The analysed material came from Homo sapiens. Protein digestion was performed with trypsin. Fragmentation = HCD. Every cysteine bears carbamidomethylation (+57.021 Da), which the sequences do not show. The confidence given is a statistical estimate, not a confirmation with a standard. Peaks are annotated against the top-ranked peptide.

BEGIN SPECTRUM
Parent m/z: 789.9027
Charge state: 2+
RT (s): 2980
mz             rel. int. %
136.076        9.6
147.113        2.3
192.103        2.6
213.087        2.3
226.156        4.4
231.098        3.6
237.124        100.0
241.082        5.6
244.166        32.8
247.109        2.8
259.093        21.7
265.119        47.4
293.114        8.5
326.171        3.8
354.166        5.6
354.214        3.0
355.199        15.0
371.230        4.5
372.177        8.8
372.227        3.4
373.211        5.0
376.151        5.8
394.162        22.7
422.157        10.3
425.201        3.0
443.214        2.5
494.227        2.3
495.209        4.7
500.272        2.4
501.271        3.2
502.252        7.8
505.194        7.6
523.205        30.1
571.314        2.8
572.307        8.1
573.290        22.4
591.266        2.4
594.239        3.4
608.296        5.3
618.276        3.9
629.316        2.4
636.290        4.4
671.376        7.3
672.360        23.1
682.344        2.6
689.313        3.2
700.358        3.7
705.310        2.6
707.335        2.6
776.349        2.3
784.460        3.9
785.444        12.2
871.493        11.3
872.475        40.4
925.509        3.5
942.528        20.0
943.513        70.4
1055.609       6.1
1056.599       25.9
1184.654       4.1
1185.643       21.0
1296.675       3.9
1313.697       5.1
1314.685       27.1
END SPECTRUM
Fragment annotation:
y1 +K 147.11
y2 +P 244.17
y3 +Q[Deamidated] 373.21
y4 +E 502.25
y5 +A 573.29
y6 +V 672.36
y7 +L 785.44
y8 +S 872.48
y9 +A 943.51
y10 +I 1056.60
y11 +E 1185.64
y12 +E 1314.69
b2 +TY 265.12
b3 +E 394.16
b4 +E 523.21
b5 +I 636.29
y2-H2O 226.16
y3-H2O 355.20
y9-H2O 925.51
y12-H2O 1296.68
b2-H2O 247.11
b3-H2O 376.15
b4-H2O 505.19
b5-H2O 618.28
b6-H2O 689.31
b7-H2O 776.35
a2 237.12
a4 495.21
a5 608.30
int(EE-CO) 231.10
int(EE-H2O) 241.08
int(EE) 259.09
int(YE) 293.11
int(EEI-H2O) 354.17
int(ASLV) 371.23
int(EEI) 372.18
int(YEE) 422.16
int(EEIA) 443.21
imm Y 136.08
Match: TYEEIASLVAEQ[Deamidated]PK (secure)
Modifications: deamidation on Q12
Chemical formula: C70H111N15O26
Calculated monoisotopic mass: 1577.7825 Da
Error: +5.3 ppm
Protein match: Sorting nexin-9 (SNX9, Q9Y5X1)
Protein's organism: Homo sapiens
Neutral mass: 1577.791 Da
Residues the ladder does not order: T1-Y2